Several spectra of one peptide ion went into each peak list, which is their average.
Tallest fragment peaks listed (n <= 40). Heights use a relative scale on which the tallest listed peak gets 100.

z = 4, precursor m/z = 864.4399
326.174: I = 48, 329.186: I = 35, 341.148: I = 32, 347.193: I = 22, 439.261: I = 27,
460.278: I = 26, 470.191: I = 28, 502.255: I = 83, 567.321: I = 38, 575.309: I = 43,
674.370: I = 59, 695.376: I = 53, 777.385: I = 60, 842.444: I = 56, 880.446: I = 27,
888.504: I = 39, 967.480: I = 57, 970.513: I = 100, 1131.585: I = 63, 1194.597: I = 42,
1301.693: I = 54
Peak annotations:
ion	m/z
y3	347.193
y4	460.278
y5	575.309
y6	674.370
y8	888.504
y10	1131.585
y12	1301.693
y22^2	1194.597
b3	326.174
b4	439.261
b5	567.321
b6	695.376
b7	842.444
b8	970.513
y3-H2O	329.186
internal PEN	341.148
internal PENE	470.191
Interpretation: DPLLQQFQPENETSAAWVVGIDQTLVDIEAK
P(correct): 0.90
Modifications: none; Theoretical neutral mass: 3453.7304 Da; Intensity explained: 77%; Source protein: Guanosine-inosine kinase (gsk, P0AEW6); Species: Escherichia coli

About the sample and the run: Derived from Escherichia coli. Fragmentation mode: HCD.